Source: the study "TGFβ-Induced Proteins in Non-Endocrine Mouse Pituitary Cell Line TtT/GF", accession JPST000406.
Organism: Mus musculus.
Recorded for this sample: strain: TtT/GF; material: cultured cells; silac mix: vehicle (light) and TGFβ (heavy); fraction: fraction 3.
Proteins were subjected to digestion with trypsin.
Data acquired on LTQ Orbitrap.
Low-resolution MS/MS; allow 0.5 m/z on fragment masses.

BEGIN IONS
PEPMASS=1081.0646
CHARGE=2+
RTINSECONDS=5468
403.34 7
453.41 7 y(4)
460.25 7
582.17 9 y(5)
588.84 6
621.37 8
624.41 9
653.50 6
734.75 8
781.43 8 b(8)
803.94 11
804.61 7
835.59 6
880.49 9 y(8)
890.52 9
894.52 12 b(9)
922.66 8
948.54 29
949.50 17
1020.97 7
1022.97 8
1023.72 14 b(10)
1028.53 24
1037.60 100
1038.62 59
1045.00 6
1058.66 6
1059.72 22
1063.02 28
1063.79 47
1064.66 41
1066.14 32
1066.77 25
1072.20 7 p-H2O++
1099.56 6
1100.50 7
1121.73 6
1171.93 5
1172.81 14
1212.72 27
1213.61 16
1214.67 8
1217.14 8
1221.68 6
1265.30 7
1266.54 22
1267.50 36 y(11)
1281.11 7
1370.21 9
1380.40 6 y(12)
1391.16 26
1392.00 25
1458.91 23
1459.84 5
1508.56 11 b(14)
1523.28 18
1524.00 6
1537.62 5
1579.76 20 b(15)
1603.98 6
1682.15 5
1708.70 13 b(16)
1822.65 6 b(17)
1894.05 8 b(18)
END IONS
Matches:
1. IAIAALEVLEEENLAENADK[+6.0201], probability 75%